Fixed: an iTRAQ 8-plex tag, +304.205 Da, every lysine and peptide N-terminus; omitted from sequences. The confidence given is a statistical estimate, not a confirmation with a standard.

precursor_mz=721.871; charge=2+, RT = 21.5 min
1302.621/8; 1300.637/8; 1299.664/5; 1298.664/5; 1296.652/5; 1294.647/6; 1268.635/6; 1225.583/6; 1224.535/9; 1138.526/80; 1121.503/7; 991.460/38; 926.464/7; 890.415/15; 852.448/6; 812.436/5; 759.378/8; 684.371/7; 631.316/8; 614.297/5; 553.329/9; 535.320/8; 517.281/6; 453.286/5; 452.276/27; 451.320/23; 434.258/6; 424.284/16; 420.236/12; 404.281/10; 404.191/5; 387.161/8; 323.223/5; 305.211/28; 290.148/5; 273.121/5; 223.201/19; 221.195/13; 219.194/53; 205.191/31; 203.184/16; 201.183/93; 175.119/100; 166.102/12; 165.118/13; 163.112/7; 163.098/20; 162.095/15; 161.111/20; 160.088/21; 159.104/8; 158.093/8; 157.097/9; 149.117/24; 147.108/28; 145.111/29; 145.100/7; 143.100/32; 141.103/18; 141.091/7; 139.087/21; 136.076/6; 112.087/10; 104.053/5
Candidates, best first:
- FTMQNLNDR [99%]
Mods: only the fixed ones
Calculated mass: 1441.7291 Da
Backbone bonds with an ion: 8 of 8
Peak identities:
1302.621/8 <n/a>; 1300.637/8 <n/a>; 1299.664/5 <n/a>; 1298.664/5 <n/a>; 1296.652/5 <n/a>; 1294.647/6 <n/a>; 1268.635/6 <b8+>; 1225.583/6 <n/a>; 1224.535/9 <n/a>; 1138.526/80 <n/a>; 1121.503/7 <n/a>; 991.460/38 <y8+>; 926.464/7 <b5+>; 890.415/15 <y7+>; 852.448/6 <n/a>; 812.436/5 <b4+>; 759.378/8 <y6+>; 684.371/7 <b3+>; 631.316/8 <y5+>; 614.297/5 <y5-NH3+>; 553.329/9 <b2+>; 535.320/8 <b2-H2O+>; 517.281/6 <y4+>; 453.286/5 <n/a>; 452.276/27 <b1+>; 451.320/23 <n/a>; 434.258/6 <n/a>; 424.284/16 <a1+>; 420.236/12 <n/a>; 404.281/10 <n/a>; 404.191/5 <y3+>; 387.161/8 <y3-NH3+>; 323.223/5 <n/a>; 305.211/28 <whole tag>; 290.148/5 <y2+>; 273.121/5 <y2-NH3+>; 223.201/19 <n/a>; 221.195/13 <n/a>; 219.194/53 <n/a>; 205.191/31 <n/a>; 203.184/16 <n/a>; 201.183/93 <n/a>; 175.119/100 <y1+>; 166.102/12 <n/a>; 165.118/13 <n/a>; 163.112/7 <n/a>; 163.098/20 <n/a>; 162.095/15 <n/a>; 161.111/20 <n/a>; 160.088/21 <n/a>; 159.104/8 <n/a>; 158.093/8 <y1-NH3+>; 157.097/9 <n/a>; 149.117/24 <n/a>; 147.108/28 <n/a>; 145.111/29 <n/a>; 145.100/7 <n/a>; 143.100/32 <n/a>; 141.103/18 <n/a>; 141.091/7 <n/a>; 139.087/21 <n/a>; 136.076/6 <n/a>; 112.087/10 <imm(R-NH3)>; 104.053/5 <imm(M)>

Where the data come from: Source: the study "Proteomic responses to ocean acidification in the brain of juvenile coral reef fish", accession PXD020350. Sampled organism(s): Acanthochromis polyacanthus. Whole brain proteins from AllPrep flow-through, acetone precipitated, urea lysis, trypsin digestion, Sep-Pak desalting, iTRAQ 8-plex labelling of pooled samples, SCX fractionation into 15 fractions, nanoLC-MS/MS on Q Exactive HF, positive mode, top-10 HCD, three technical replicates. Protein cleavage by trypsin. Instrument | Q Exactive HF.